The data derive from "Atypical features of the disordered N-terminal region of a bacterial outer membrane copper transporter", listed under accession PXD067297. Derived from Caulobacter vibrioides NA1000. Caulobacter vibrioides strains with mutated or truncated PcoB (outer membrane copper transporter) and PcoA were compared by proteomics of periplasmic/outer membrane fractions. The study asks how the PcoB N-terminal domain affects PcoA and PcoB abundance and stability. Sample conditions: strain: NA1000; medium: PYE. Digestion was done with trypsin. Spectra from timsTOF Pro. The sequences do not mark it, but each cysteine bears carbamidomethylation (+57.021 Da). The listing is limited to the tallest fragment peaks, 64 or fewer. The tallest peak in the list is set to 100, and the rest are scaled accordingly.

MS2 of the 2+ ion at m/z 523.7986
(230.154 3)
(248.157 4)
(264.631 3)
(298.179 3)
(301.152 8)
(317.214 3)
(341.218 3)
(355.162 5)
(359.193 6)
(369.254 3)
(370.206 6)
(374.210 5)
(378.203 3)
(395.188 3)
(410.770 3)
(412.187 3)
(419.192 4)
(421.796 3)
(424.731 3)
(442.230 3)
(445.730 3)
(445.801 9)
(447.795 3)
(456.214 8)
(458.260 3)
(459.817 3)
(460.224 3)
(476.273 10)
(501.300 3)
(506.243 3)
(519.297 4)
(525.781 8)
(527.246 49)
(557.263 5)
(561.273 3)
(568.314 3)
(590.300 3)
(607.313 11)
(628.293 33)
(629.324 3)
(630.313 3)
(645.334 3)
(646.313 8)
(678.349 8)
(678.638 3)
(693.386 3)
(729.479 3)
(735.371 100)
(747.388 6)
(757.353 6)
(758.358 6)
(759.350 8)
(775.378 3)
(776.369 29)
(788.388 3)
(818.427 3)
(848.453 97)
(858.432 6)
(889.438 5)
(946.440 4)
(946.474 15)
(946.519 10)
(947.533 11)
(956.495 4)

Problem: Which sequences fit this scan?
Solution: VVLGAMVETK
Posterior probability: 99%

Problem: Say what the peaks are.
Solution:
y2 248.157
y4 476.273
y5 607.313
y6 678.349
y7 735.371
y8 848.453
y8^2 424.731
y9 947.533
b4 369.254
y3-H2O 359.193
y4-H2O 458.260
internal VLGA 341.218

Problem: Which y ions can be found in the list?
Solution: y2, y4, y5, y6, y7, y8 and y9.

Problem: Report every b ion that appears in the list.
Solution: b4.

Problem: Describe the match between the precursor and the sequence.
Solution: Taking 523.7994 as the calculated m/z, the error equals -1.5 ppm.